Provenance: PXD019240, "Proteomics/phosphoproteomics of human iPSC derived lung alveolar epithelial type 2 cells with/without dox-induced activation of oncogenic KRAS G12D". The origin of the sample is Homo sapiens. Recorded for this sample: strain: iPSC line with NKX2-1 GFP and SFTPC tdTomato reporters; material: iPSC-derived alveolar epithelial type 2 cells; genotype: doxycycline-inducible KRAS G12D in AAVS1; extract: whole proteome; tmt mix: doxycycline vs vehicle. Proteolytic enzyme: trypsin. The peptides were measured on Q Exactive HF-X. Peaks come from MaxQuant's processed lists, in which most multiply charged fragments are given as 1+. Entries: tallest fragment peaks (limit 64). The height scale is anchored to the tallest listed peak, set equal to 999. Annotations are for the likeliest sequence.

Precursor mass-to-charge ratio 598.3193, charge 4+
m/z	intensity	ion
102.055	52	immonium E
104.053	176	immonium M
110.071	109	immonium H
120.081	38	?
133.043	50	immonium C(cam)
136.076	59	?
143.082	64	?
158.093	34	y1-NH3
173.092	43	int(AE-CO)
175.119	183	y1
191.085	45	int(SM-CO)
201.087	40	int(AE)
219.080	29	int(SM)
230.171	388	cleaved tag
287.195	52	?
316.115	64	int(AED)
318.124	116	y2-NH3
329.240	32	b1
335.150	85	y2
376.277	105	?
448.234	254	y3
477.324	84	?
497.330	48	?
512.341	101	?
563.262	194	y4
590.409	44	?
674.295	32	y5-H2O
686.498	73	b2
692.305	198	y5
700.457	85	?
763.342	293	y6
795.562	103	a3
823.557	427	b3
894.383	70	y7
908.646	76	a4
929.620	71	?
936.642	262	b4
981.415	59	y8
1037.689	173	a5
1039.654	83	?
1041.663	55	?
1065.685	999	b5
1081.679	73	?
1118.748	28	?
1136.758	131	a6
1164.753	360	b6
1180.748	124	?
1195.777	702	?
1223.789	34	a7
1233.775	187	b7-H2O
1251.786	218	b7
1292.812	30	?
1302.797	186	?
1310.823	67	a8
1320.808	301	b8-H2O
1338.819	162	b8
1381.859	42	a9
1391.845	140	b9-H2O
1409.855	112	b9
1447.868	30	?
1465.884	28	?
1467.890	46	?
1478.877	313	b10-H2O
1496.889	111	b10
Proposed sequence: [TMT6plex]-VK[TMT6plex]HLEVSSASMAEDLC[Carbamidomethyl]R
Estimated confidence: 99%
PTMs: a TMT 6/10/11-plex tag on the N-terminus, a TMT 6/10/11-plex tag on K2 and carbamidomethylation on C16
Molecular formula: C95[13C]8H174N26[15N]2O32S2
Precursor mass error: -0.8 ppm
Bond coverage: 16 of 16
Protein's organism: Homo sapiens
Precursor neutral mass: 2389.248 Da
Order not fixed by the main ion series: none